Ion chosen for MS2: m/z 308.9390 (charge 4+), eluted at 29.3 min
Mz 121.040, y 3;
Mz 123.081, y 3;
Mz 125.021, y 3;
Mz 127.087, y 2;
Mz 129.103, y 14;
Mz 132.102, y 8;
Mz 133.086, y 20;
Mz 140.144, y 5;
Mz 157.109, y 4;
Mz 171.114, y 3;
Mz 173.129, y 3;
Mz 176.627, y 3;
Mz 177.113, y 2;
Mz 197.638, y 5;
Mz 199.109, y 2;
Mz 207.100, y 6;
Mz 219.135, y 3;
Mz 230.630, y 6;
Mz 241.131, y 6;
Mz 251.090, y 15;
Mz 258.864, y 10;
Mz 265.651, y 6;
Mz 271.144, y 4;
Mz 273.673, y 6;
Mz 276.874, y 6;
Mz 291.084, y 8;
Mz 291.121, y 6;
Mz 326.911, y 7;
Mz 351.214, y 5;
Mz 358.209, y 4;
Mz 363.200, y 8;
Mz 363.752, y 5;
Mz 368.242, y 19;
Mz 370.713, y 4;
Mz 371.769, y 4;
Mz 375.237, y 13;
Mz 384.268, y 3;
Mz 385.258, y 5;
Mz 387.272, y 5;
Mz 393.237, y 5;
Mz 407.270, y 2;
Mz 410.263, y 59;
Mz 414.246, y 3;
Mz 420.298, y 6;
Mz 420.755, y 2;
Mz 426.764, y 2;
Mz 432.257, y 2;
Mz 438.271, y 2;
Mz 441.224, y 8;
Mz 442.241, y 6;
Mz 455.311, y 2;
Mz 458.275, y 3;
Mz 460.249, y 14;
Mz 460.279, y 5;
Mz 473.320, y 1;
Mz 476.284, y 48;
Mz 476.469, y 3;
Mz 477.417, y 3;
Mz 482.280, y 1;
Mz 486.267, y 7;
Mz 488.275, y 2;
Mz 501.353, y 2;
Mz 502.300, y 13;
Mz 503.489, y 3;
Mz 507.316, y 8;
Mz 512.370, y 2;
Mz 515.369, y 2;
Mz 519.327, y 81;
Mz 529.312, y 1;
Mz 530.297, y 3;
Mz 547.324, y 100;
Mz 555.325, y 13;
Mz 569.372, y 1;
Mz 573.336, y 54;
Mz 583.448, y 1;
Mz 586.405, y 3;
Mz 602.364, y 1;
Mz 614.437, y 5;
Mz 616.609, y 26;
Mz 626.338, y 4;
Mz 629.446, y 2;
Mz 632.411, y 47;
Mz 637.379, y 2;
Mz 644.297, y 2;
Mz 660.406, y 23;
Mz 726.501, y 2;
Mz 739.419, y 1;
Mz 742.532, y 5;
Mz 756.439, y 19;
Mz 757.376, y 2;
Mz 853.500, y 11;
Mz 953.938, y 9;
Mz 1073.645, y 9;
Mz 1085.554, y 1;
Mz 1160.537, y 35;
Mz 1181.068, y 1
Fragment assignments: 132.10 (y(1)) | 219.14 (y(2)) | 265.65 (b(4)-NH3++) | 358.21 (y(3)-NH3) | 375.24 (y(3)) | 393.24 (b(3)-NH3) | 410.26 (b(3)) | 420.76 (b(7)-H2O++) | 442.24 (internal PTRS) | 458.28 (y(4)-H2O) | 476.28 (y(4)) | 519.33 (a(4)) | 529.31 (b(4)-H2O) | 530.30 (b(4)-NH3) | 547.32 (b(4)) | 555.33 (y(5)-H2O) | 573.34 (y(5)) | 632.41 (a(5)) | 660.41 (b(5))
First choice: RPRHLPTRSL, 0.99
Monoisotopic mass: 1231.7262 Da
Precursor error: +0.6 ppm
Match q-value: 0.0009
Protein match: 18S rRNA aminocarboxypropyltransferase (TSR3, Q9UJK0)
Residues: 16-25
Species: Homo sapiens
Observed mass: 1231.727 Da
Order not shown by the fragments: R1-R3

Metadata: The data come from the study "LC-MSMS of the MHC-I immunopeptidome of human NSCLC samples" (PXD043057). The biological material was derived from Homo sapiens. Conditions of this sample: material: lung tumor tissue; clinical group: non-small cell lung carcinoma; extract: MHC class I immunoprecipitation (W6/32), eluted peptides. Enzyme: none (no digestion step). What were the spectra measured on? orbitrap.